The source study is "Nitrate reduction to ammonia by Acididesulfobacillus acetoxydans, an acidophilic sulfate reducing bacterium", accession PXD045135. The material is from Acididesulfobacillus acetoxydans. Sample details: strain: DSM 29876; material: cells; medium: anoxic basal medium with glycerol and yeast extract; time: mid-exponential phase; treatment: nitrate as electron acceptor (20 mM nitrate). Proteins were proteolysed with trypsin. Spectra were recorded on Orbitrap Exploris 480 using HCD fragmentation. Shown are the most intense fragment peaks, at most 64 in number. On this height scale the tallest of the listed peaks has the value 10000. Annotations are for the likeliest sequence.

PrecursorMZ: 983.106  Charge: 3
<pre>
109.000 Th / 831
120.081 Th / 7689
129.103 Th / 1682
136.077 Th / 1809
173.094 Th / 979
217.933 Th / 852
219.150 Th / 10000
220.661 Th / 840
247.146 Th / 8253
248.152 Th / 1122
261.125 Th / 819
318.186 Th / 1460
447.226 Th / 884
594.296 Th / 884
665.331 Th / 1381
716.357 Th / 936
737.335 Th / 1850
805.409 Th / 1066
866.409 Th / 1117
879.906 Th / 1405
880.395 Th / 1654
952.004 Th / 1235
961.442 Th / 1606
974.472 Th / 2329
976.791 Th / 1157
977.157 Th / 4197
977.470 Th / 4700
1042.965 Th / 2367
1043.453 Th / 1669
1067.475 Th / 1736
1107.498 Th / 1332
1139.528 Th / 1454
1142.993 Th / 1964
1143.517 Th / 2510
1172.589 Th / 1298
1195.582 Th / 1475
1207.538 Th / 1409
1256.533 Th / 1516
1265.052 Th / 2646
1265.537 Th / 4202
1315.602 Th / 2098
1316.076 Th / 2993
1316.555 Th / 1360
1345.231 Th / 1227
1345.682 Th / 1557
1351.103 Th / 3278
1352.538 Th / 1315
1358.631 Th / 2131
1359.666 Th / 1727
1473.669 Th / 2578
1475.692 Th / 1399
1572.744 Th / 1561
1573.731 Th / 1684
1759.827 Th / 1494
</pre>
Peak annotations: 447.226 (y4), 594.296 (y5), 665.331 (y6), 1067.475 (y10), 1195.582 (y11), 1358.631 (y12), 1473.669 (y13), 737.335 (y13++), 1572.744 (y14), 879.906 (y15++), 961.442 (y16++), 1042.965 (y17++), 1107.498 (y18++), 1142.993 (y19++), 1207.538 (y20++), 1265.052 (y21++), 1315.602 (y22++), 1351.103 (y23++), 247.146 (b2), 318.186 (b3), 129.103 (y1-H2O), 1256.533 (y21-NH3++), 219.150 (a2), 173.094 (internal-AT), 120.081 (imm(F)), 136.077 (imm(Y))
Ranking:
1) VFATDEAEYYWVDYKDDATAFNGEK, 0.99
Modified residues: none
Calculated monoisotopic mass: 2946.2872 Da
Share of listed intensity explained: 58%
Cleavages seen: 17 of 24
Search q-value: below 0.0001